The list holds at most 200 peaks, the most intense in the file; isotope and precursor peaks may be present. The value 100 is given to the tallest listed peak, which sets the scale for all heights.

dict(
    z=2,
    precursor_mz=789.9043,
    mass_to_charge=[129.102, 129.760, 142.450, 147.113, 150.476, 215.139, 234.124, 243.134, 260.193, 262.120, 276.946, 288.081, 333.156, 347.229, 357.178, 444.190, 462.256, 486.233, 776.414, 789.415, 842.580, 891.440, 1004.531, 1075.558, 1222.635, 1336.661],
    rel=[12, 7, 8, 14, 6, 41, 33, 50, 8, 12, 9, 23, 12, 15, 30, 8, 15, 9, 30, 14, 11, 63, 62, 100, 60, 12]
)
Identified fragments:
y1	147.113
y2	260.193
y3	347.229
y4	462.256
y7	776.414
y8	891.440
y9	1004.531
y10	1075.558
y11	1222.635
y12	1336.661
b2	243.134
b3	357.178
y1-H2O	129.102
b4-H2O	486.233
a2	215.139
NF-CO internal	234.124
NF internal	262.120
NFA internal	333.156
Best hit: IENFALDNTVDSLK
Reliability: 0.99
Alternatives: none in contention
Error: +0.2 ppm; Bonds covered: 10 of 13; From protein: Ubiquitin-like protein 7 (LOC113503372, A0A7E5WJV0); Location: 23-36; Protein's organism: Trichoplusia ni

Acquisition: Organisms in this study: Spodoptera frugiperda and Trichoplusia ni. Recorded for this sample: strain: High Five; material: cells; extract: tryptic peptides, high pH reversed-phase prefractionated; method: MaxQuant Andromeda peak list, HCD FTMS. The protease here was trypsin. Processing: isotope clusters collapsed and converted to charge 1; other peaks left as measured.